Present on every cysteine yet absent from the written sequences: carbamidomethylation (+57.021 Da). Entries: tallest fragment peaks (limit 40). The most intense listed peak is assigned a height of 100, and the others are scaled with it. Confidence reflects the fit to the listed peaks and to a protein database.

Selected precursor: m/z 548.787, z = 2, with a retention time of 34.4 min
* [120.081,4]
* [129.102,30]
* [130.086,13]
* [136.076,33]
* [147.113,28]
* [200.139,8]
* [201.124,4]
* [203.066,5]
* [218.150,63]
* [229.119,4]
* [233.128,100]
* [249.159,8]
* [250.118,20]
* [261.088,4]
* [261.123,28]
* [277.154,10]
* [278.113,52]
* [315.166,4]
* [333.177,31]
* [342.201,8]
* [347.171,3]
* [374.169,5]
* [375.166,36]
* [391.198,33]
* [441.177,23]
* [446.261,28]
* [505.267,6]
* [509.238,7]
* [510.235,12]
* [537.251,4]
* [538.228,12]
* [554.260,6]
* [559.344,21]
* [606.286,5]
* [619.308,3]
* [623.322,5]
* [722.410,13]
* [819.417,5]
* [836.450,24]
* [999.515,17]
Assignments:
147.11	y1 +K
218.15	y2 +A
333.18	y3 +D
446.26	y4 +L
559.34	y5 +L
722.41	y6 +Y
836.45	y7 +N
999.52	y8 +Y
261.12	b2 +PY
375.17	b3 +N
538.23	b4 +Y
129.10	y1-H2O
130.09	y1-NH3
200.14	y2-H2O
201.12	y2-NH3
315.17	y3-H2O
819.42	y7-NH3
233.13	a2
347.17	a3
510.24	a4
229.12	int. LD
249.16	int. YL-CO
250.12	int. YN-CO
277.15	int. YL
278.11	int. YN
342.20	int. LLD
391.20	int. NYL
441.18	int. YNY
505.27	int. YLLD
554.26	int. YNYL
136.08	immonium Y
Interpretation: PYNYLLDAK [0.99]
Formula: C52H77N11O15
Calculated mass: 1095.5601 Da
Matched intensity: 94%
Cleavages seen: 8 of 8
Precursor neutral mass: 1095.559 Da

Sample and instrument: Recorded for this sample: run type: standard. Frag. method: HCD. Sample: chemically synthesised peptides.